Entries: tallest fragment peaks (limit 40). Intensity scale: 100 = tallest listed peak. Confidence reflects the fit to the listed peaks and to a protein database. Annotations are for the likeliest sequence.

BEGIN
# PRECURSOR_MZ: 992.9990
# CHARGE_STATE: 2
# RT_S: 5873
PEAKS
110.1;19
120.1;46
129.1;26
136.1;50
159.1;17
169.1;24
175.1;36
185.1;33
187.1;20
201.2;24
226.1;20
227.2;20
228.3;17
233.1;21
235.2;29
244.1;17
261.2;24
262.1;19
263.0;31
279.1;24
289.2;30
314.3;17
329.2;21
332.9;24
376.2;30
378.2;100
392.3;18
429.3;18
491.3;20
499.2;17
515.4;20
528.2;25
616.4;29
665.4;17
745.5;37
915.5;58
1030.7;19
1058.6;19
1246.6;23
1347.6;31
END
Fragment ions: 378.2 [b3]; 915.5 [y8]; 136.1 [imm Y]; 120.1 [imm F]; 745.5 [y6]; 175.1 [y1]; 263.0 [b2]; 1347.6 [y12]; 289.2 [y2]; 235.2 [a2]; 616.4 [y5]; 1246.6 [y11]; 491.3 [b4]; 515.4 [y4]; 1030.7 [y9]; 665.4 [y12-H2O++]
Suggested sequence: VYDLFTTDDGIETLINR
Assignment confidence: confident
Mods: none | Precursor error: +2.3 ppm | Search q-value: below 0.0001 | Source protein: Putative DNA-directed RNA polymerase beta subunit 4 (SPN3US_0240, G5DEY3) | Protein's organism: Salmonella phage | Neutral mass: 1983.983 Da | Residues the ladder does not order: V1-Y2, T7-D8, G10-I11

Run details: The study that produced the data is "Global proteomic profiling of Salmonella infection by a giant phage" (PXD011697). The sample was taken from Salmonella phage SPN3US. Sample details: material: cells; medium: M9CA medium with glucose. Enzyme used for proteolysis: trypsin. Acquired on Orbitrap Fusion Lumos. Fragment masses are of low resolution, good to about 0.5 m/z.